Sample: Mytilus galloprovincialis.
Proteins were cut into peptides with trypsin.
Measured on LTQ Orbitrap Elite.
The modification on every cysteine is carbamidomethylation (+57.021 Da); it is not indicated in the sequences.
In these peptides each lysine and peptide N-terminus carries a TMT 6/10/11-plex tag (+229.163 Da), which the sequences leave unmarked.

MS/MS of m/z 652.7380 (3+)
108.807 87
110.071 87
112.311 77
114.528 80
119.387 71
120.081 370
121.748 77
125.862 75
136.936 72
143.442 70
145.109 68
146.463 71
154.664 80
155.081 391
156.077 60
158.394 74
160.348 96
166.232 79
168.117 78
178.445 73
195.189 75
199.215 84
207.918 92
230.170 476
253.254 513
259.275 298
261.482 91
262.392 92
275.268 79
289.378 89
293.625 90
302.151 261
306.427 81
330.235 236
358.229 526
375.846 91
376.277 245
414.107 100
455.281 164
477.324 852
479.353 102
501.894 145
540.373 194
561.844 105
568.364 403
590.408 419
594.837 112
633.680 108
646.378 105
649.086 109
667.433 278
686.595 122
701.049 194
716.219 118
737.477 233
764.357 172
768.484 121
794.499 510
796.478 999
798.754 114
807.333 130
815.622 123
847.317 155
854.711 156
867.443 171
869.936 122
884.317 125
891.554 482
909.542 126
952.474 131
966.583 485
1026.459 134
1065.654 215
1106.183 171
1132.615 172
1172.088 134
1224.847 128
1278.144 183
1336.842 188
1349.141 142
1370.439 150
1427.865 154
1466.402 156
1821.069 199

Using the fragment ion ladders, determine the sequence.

Given a precursor m/z of 652.7380 and a charge of 3+, the neutral mass equals 1955.192 Da.

With water plus a proton (19.018) as the starting point, the y ladder from the C-terminus reads:
y1 376.277: +357.259 = K(+229.16)
y2 477.324: +101.047 = T
y3 590.408: +113.084 = L/I
y4 737.477: +147.069 = F
y5 794.499: +57.022 = G
y6 891.554: +97.055 = P
From the final y ion to the whole peptide (MH+): 1064.65 = a gap (residues unknown)

From the N-terminus, the b series, with one proton (1.007) as its origin:
b1 358.229: +357.222 = Q with the terminal +229.16
b2 455.281: +97.052 = P
b3 568.364: +113.083 = L/I
b4 667.433: +99.069 = V
b5 796.478: +129.045 = E
b7 966.583: +170.105 = perhaps A + V, or G + L/I (order unknown)
b8 1065.654: +99.071 = V

So far the sequence reads QPLVE<170.105>VPGFLTK, with masses in place of the unread parts. Any L could be I.

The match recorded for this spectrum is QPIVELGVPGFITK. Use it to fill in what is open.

170.105: LG, 170.106 by calculation
Calculated mass 1955.186 Da; observed 1955.192 Da.

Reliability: confident
Explained peaks:
120.081 immonium F
155.081 PG internal
230.170 intact tag
302.151 PGF internal
330.235 a1
358.229 b1
376.277 y1
455.281 b2
477.324 y2
540.373 a3
568.364 b3
590.408 y3
667.433 b4
737.477 y4
768.484 a5
794.499 y5
796.478 b5
891.554 y6
966.583 b7
1065.654 b8